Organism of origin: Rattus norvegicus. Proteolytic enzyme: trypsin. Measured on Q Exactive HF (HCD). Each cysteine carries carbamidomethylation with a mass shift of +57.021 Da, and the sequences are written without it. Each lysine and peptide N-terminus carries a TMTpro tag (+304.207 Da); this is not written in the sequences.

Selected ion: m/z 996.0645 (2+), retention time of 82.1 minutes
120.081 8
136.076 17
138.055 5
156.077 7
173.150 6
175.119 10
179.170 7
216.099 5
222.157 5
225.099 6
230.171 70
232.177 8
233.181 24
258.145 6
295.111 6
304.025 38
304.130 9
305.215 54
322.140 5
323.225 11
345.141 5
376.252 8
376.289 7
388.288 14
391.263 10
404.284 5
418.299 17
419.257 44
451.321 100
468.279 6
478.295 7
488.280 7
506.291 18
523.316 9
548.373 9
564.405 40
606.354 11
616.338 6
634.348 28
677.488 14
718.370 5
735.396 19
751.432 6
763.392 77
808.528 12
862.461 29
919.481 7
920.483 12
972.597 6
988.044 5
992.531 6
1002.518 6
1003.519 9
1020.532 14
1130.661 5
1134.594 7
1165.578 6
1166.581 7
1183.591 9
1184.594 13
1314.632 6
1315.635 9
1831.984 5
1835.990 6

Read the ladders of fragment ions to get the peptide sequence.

For precursor m/z 996.0645 and charge 2+: neutral mass 1990.114 Da.

y-ion series, C-terminus onward, starting at 19.018 (water plus a proton):
y1 451.321: +432.303 = K(+304.21)
y2 564.405: +113.084 = L/I
y3 677.488: +113.083 = L/I
y4 808.528: +131.040 = M
Gap from the last y ion to MH+: 1182.59 = residues left unassigned

The b-ion series, read from the N-terminus, with a start of 1.007 (one proton):
b1 419.257: +418.250 = N with the terminal +304.21
b2 506.291: +87.034 = S
b3 634.348: +128.057 = Q
b4 763.392: +129.044 = E
b5 862.461: +99.069 = V
b6 919.481: +57.020 = G
b7 1020.532: +101.051 = T
b8 1183.591: +163.059 = Y
b9 1314.632: +131.041 = M
Remaining mass between the last b ion and MH+ - H2O: 658.48 = residues left unassigned

Peptide match NSQEVGTYMLLK; calc. mass 1990.105 Da. The steps do not tell L from I, so the letters chosen there are not shown by the ladders.

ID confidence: 99%
Matched peaks:
Y immonium	136.076
int SQ	216.099
int VGT	258.145
int YM	295.111
int GTY-H2O	304.130
whole tag	305.215
int GTY	322.140
int SQE	345.141
a1	391.263
b1	419.257
y1	451.321
a2	478.295
b2-H2O	488.280
b2	506.291
y2	564.405
a3	606.354
b3-H2O	616.338
b3	634.348
y3	677.488
a4	735.396
b4	763.392
y4	808.528
b5	862.461
b6	919.481
a7	992.531
b7-H2O	1002.518
b7	1020.532
b8-H2O	1165.578
b8-H2O M+1	1166.581
b8	1183.591
b9	1314.632
b9 M+1	1315.635